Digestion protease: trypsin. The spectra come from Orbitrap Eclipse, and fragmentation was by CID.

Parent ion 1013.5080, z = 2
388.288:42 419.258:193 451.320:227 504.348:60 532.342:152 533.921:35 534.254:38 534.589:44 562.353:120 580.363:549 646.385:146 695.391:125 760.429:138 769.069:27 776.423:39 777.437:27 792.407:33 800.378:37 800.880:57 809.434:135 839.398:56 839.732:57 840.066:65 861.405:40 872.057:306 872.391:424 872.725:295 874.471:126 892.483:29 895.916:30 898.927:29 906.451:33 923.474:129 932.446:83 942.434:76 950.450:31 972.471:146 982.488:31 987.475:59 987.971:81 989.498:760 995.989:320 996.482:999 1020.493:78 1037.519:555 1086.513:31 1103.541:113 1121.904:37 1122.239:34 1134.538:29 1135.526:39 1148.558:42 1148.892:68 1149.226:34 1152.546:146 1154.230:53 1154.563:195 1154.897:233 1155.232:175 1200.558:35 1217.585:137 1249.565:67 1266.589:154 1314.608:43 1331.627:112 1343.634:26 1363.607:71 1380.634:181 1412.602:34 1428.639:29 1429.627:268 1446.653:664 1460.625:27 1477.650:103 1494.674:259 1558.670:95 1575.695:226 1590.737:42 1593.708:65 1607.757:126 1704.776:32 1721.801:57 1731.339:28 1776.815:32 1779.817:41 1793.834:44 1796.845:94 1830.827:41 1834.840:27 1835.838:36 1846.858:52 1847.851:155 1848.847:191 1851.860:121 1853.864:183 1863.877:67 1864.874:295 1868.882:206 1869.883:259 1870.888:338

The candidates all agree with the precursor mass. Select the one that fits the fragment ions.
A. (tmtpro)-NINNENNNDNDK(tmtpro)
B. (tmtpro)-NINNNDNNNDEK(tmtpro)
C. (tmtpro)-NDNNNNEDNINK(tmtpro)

Answer: B, (tmtpro)-NINNNDNNNDEK(tmtpro).

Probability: 0.99
Peak assignments: {"451.320": "y1+", "580.363": "y2+", "695.391": "y3+", "809.434": "y4+", "923.474": "y5+", "1037.519": "y6+", "1152.546": "y7+", "1266.589": "y8+", "1380.634": "y9+", "1494.674": "y10+", "1607.757": "y11+", "419.258": "b1+", "532.342": "b2+", "646.385": "b3+", "760.429": "b4+", "874.471": "b5+", "989.498": "b6+", "1103.541": "b7+", "1217.585": "b8+", "1331.627": "b9+", "1446.653": "b10+", "1575.695": "b11+", "562.353": "y2-H2O+", "792.407": "y4-NH3+", "906.451": "y5-NH3+", "1020.493": "y6-NH3+", "1134.538": "y7-H2O+", "1135.526": "y7-NH3+", "1249.565": "y8-NH3+", "1363.607": "y9-NH3+", "1477.650": "y10-NH3+", "1590.737": "y11-NH3+", "972.471": "b6-NH3+", "1086.513": "b7-NH3+", "1200.558": "b8-NH3+", "1314.608": "b9-NH3+", "1428.639": "b10-H2O+", "1429.627": "b10-NH3+", "1558.670": "b11-NH3+", "504.348": "a2+"}